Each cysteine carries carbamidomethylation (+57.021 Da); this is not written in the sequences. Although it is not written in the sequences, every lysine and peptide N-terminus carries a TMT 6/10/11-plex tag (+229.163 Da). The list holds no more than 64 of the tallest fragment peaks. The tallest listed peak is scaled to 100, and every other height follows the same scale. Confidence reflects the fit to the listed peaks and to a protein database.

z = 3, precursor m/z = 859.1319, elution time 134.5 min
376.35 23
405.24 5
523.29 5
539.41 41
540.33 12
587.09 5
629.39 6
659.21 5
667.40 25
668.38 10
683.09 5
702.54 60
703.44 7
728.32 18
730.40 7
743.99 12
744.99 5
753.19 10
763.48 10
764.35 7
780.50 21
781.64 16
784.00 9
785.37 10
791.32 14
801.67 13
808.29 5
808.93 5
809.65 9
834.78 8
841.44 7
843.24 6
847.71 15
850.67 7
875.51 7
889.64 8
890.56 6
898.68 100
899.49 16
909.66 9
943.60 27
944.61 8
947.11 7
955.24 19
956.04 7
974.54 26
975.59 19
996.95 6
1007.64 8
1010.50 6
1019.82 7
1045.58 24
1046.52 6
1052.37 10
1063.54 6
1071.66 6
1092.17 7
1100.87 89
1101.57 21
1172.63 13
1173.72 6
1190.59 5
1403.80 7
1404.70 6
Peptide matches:
  DGNIVFVSENVTQYLQYK: 0.99
Modifications: only the fixed ones | Formula: C112[13C]8H185N25[15N]2O35 | Theoretical neutral mass: 2574.3735 Da | Precursor error: +0.1 ppm | Share of listed intensity explained: 66% | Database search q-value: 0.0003 | Species: Homo sapiens | Observed mass: 2574.374 Da
Identified fragments: b14++ = 898.68; b17++ = 1100.87; b11++ = 702.54; y2 = 539.41; y5 = 943.60; b7 = 974.54; y3 = 667.40; y1 = 376.35; y4 = 780.50; b7 M+1 = 975.59; b15++ = 955.24; b5 = 728.32; y7 = 1172.63; y11++ = 801.67; b12-H2O++ = 743.99; y2 M+1 = 540.33; b12++ = 753.19; y4-NH3 = 763.48; y3 M+1 = 668.38; y5 M+1 = 944.61; b14-H2O++ = 889.64; b6 = 875.51; b11 = 1403.80; b11 M+1 = 1404.70; y7 M+1 = 1173.72; b4 = 629.39; y6 = 1071.66; b9 = 1190.59

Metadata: Taxonomy: Homo sapiens. Sample conditions: fraction: 17. The protease here was trypsin. These are CID spectra acquired on Orbitrap Fusion Lumos. Expect fragment mass errors of up to 0.5 m/z.